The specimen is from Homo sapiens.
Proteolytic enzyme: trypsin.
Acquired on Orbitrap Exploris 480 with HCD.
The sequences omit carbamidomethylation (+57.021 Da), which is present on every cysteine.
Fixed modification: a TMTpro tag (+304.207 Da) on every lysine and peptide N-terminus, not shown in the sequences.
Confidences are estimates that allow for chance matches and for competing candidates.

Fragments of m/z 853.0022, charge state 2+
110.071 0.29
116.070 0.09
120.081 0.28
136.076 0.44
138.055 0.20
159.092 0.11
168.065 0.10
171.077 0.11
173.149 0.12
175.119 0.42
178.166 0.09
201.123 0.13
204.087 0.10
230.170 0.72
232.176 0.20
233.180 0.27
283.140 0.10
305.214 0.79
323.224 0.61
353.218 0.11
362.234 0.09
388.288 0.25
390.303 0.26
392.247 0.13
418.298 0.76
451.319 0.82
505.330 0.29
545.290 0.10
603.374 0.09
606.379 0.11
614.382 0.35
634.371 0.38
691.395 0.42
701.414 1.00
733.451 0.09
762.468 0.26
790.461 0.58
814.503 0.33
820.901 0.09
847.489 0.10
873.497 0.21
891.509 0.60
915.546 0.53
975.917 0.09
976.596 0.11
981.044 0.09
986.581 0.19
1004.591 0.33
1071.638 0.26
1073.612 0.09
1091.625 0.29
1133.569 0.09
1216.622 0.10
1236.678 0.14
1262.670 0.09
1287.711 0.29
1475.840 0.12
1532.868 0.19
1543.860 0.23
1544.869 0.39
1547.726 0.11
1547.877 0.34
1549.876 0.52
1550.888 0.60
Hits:
1. LSEGVTISYK - high, 99%
Elemental formula: C65[13C]14H131N13[15N]4O23
Calculated mass: 1703.9955 Da
Precursor error: -3.3 ppm
Intensity explained: 56%
From protein: Integrin beta-1 (ITGB1, P05556)
Neutral mass: 1703.990 Da
Stretches of unproven order: none
Interpreted peaks: y3 (701.414); y1 (451.319); tag ion (305.214); b1 (418.298); b6 (891.509); b5 (790.461); y5 (915.546); immonium Y (136.076); b4 (691.395); b3 (634.371); y2 (614.382); y4 (814.503); b7 (1004.591); b8 (1091.625); y9 (1287.711); b2 (505.330); a1 (390.303); y7 (1071.638); a5 (762.468); b6-H2O (873.497); b7-H2O (986.581); b9-H2O (1236.678); internal-VT (201.123); a3 (606.379); a7 (976.596); b8-H2O (1073.612)